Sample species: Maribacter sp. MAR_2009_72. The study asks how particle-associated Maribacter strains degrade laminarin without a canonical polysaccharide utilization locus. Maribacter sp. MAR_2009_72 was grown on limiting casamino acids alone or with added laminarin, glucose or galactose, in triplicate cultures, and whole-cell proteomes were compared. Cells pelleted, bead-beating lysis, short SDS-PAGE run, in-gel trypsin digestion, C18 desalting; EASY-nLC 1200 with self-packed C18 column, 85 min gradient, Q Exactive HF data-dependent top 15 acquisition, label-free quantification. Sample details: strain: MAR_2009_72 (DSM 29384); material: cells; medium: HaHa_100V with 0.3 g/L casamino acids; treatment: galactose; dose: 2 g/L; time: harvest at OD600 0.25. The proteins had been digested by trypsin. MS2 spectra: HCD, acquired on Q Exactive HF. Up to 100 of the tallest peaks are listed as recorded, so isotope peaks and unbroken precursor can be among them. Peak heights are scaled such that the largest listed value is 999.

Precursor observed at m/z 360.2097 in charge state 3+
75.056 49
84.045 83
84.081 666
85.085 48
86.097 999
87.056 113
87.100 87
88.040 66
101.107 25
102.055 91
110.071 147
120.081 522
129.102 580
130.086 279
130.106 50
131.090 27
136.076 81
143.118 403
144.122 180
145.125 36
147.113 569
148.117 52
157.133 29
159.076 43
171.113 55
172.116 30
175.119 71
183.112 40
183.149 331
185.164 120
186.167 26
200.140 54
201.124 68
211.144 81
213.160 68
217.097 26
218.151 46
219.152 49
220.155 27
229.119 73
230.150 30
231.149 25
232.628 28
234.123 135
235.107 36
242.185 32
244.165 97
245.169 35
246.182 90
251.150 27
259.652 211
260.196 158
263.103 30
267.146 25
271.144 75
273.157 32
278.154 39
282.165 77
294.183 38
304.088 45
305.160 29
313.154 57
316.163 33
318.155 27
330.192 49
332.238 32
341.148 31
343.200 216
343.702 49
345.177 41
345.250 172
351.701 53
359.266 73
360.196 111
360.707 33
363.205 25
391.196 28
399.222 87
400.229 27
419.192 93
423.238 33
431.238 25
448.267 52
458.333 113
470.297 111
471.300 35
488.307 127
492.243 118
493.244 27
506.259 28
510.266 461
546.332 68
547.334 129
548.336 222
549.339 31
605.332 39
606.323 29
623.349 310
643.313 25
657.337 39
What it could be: {"TKDFVEVLK": 0.99}
Molecular formula: C50H83N11O15; Theoretical neutral mass: 1077.6070 Da; Backbone bonds with an ion: 6 of 8; Neutral mass: 1077.607 Da; Residues whose order the peaks leave open: T1-K2, E6-V7
Fragment matches: 84.045 -> immonium E-H2O, 84.081 -> immonium K-NH3, 85.085 -> immonium K-NH3 13C, 86.097 -> immonium L/I, 87.100 -> immonium L/I 13C, 88.040 -> immonium D, 101.107 -> immonium K, 102.055 -> immonium E, 120.081 -> immonium F, 129.102 -> y1-H2O, 130.086 -> y1-NH3, 130.106 -> y1-H2O 13C, 131.090 -> y1-NH3 13C, 147.113 -> y1, 148.117 -> y1 13C, 230.150 -> b2, 242.185 -> y2-H2O, 260.196 -> y2, 345.177 -> b3, 391.196 -> internal KDF, 470.297 -> y4-H2O, 471.300 -> y4-H2O 13C, 488.307 -> y4, 492.243 -> b4, 493.244 -> b4 13C